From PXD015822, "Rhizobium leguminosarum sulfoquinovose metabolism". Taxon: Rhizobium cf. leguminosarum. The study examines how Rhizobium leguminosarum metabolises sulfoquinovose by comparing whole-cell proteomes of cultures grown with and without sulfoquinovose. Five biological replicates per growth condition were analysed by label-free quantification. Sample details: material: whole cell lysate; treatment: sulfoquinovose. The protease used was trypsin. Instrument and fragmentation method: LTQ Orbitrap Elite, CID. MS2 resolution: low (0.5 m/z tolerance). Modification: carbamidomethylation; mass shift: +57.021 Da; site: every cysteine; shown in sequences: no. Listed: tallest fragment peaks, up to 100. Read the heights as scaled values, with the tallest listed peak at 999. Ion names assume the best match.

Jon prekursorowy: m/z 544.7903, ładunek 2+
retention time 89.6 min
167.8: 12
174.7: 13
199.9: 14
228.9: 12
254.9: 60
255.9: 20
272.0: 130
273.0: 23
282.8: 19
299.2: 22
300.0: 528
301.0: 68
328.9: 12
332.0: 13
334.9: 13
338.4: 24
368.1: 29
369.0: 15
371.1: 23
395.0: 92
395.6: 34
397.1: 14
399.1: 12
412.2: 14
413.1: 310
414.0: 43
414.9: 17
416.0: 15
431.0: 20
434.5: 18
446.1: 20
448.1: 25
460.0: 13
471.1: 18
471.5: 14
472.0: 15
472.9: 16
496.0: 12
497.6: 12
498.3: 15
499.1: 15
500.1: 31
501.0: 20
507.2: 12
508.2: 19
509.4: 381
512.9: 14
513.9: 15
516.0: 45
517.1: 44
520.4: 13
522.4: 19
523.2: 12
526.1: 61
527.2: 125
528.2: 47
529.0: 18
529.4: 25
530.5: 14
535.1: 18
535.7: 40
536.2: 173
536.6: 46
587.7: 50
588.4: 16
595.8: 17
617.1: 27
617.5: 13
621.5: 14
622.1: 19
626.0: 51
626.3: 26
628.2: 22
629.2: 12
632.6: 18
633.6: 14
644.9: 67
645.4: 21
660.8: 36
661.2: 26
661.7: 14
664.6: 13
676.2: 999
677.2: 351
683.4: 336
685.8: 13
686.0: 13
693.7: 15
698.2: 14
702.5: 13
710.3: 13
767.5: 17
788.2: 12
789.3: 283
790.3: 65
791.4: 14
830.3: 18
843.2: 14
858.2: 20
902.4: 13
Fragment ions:
y3 448.1
y5 676.2
y6 789.3
b2 300.0
b3 413.1
a2 272.0
b3-H2O or y6++ 395.0
prec-H2O++ 535.7
b3 iso1 414.0
y5 iso1 677.2
y6 iso1 790.3
Peptide matches: {"WLIPMLCR": "highly likely, 85%"}
Mods: only the fixed ones; Formula: C50H81N13O10S2; Theoretical neutral mass: 1087.5671 Da; Mass error: -0.9 ppm; Intensity explained: 50%; Residues whose order the peaks leave open: W1-L2, P4-M5, L6-R8